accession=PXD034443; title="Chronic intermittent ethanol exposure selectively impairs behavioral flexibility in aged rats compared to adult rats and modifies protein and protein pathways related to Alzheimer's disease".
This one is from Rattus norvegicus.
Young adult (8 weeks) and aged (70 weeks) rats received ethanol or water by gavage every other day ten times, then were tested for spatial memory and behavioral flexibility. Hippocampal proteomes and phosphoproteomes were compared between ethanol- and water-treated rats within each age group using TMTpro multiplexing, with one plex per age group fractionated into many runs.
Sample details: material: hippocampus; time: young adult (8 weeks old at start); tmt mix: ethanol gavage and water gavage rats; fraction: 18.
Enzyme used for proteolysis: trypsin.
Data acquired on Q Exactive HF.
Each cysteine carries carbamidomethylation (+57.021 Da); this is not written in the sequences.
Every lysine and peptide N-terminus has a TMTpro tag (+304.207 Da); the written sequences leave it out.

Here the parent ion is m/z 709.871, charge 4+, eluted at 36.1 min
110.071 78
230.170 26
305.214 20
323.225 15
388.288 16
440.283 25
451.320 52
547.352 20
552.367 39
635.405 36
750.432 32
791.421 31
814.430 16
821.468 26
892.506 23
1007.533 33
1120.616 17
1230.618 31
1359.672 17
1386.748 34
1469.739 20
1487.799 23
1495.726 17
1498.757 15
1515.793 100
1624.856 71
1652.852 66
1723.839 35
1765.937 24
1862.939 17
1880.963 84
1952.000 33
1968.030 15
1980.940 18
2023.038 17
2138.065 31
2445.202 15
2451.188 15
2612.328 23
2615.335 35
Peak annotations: 451.320 y1, 552.367 y2, 814.430 y4, 1386.748 b6, 1515.793 b7, 1652.852 b8, 1765.937 b9, 1880.963 b10, 1952.000 b11, 2023.038 b12, 2138.065 b13, 635.405 y3-CH4SO, 750.432 y4-CH4SO, 821.468 y5-CH4SO, 892.506 y6-CH4SO, 1007.533 y7-CH4SO, 1120.616 y8-CH4SO, 1723.839 y12-H2O, 1498.757 b7-NH3, 1862.939 b10-H2O, 1487.799 a7, 1624.856 a8, 110.071 imm H, 305.214 intact tag
Best hit: NKEDQYEHLDAADM(+15.99)TK (confidence 99%)
Intensity explained: 73%
Cleavages seen: 10 of 15
Protein match: Heat shock 70 kDa protein 4 (Hspa4, O88600)
Protein's organism: Rattus norvegicus
Precursor neutral mass: 2835.455 Da
Order not fixed by the main ion series: N1-Y6